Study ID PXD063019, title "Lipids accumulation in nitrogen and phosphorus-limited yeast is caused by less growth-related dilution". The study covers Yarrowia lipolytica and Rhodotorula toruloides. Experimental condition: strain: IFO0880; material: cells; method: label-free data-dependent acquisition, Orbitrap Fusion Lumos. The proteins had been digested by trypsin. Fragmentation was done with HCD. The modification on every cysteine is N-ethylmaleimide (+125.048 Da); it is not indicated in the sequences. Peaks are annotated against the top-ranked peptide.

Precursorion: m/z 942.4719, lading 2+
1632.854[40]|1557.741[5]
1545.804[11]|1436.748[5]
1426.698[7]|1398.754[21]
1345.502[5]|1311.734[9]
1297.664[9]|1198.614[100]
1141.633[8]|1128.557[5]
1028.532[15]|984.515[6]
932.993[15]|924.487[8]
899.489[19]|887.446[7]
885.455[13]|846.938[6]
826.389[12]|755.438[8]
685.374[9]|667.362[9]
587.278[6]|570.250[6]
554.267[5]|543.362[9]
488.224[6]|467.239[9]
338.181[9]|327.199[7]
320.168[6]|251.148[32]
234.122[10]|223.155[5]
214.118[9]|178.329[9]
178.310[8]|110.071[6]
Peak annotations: 214.118 is b2, 327.199 is b3, 570.250 is b5-NH3, 587.278 is b5, 887.446 is y8, 1198.614 is y11, 1297.664 is y12, 1426.698 is y13, 1557.741 is y14
Likeliest peptide: VNLMEVPVDTQGLDPEK
Assignment confidence: 90%
Elemental formula: C81H134N20O29S
Calculated monoisotopic mass: 1882.9346 Da
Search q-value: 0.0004
Species: Rhodotorula toruloides
Order not fixed by the main ion series: V1-N2, P7-D9, T10-K17